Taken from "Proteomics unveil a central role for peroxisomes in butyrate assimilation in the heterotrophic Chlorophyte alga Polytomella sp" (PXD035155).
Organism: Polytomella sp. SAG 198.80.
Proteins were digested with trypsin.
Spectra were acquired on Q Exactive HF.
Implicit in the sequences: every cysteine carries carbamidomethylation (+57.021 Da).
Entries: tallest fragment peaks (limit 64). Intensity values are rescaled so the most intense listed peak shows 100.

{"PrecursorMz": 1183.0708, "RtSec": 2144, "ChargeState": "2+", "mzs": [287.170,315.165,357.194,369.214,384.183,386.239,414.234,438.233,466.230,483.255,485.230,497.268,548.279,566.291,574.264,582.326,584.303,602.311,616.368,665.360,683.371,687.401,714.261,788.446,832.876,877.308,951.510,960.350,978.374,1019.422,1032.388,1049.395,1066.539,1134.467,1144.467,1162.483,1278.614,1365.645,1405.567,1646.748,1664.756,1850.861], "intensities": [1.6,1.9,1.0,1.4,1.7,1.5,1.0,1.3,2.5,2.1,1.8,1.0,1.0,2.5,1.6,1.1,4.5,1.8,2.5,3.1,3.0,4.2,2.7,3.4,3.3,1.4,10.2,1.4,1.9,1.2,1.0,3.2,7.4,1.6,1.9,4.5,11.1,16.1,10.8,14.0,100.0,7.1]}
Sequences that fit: {"GTGVVTSVPSDSPDDYTALQDLK": "99%"}
Modifications: none; Molecular formula: C101H161N25O40; Precursor mass error: -2.6 ppm; Share of listed intensity explained: 79%; Cleavages seen: 12 of 22; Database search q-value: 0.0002; Neutral mass: 2364.127 Da
Interpreted peaks:
| m/z | ion |
|---|---|
| 287.170 | a4 |
| 315.165 | b4 |
| 386.239 | a5 |
| 414.234 | b5 |
| 497.268 | b6-H2O |
| 584.303 | b7-H2O |
| 602.311 | b7 |
| 616.368 | y5 |
| 683.371 | b8-H2O |
| 687.401 | y6 |
| 788.446 | y7 |
| 832.876 | y15++ |
| 951.510 | y8 |
| 1066.539 | y9 |
| 1278.614 | y11 |
| 1365.645 | y12 |
| 1646.748 | y15-H2O |
| 1664.756 | y15 |
| 1850.861 | y17 |